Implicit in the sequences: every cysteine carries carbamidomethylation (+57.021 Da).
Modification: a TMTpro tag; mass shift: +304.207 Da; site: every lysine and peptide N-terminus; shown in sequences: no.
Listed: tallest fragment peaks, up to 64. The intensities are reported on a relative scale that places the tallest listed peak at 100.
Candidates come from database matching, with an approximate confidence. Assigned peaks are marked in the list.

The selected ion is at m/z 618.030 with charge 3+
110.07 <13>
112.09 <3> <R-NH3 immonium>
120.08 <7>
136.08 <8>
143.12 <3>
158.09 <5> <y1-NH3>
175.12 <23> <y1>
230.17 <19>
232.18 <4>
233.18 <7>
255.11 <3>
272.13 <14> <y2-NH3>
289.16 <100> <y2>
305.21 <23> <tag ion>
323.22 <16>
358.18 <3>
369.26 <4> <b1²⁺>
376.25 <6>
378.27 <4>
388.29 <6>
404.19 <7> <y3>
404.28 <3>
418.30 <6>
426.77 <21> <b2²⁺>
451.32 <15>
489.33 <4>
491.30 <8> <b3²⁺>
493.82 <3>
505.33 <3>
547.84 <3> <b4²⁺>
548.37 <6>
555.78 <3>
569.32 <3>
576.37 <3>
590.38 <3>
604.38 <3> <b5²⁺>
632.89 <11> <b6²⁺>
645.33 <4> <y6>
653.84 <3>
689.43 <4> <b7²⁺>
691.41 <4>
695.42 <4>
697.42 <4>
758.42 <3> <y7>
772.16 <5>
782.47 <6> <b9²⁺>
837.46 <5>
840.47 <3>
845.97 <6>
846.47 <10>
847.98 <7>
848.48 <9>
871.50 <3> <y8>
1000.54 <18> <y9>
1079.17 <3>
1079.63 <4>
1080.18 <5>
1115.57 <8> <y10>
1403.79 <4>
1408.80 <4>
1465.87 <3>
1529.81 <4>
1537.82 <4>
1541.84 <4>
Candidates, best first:
1. KDEILGIAN[Deamidated]NR	99%
PTMs: deamidation on N9 | Chemical formula: C68[13C]14H140N18[15N]4O25 | Theoretical neutral mass: 1851.0711 Da | Matched intensity: 53% | Backbone bonds with an ion: 10 of 10 | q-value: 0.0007 | From protein: Fermitin family homolog 3 (FERMT3, Q86UX7) | Neutral mass: 1851.068 Da

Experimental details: The sample is from Homo sapiens. Peptides were produced with trypsin as the protease. Run on Orbitrap Exploris 480, fragmented with HCD.